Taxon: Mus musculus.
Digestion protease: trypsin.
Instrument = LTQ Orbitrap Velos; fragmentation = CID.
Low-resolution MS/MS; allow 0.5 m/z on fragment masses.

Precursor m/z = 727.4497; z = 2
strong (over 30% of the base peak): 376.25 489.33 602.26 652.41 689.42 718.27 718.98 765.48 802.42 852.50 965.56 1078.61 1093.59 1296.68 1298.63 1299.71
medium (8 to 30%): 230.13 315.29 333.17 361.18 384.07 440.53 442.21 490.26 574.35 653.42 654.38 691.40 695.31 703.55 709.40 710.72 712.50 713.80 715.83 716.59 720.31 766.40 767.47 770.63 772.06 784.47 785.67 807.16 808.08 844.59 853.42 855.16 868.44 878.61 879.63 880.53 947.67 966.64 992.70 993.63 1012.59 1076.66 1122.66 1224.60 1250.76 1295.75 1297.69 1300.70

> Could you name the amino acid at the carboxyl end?
Lysine (K).

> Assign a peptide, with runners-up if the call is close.
  [+229.1629]-MQLSLYIK[+229.1629], 99%

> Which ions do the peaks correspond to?
333.17 (a1), 361.18 (b1), 376.25 (y1), 489.33 (y2), 490.26 (y2 13C), 574.35 (a3), 602.26 (b3), 652.41 (y3), 653.42 (y3 13C), 689.42 (b4), 718.27 (precursor-H2O^2+), 765.48 (y4), 766.40 (y4 13C), 784.47 (b5-H2O), 802.42 (b5), 852.50 (y5), 853.42 (y5 13C), 965.56 (y6), 966.64 (y6 13C), 1076.66 (y7-NH3), 1078.61 (b7), 1093.59 (y7)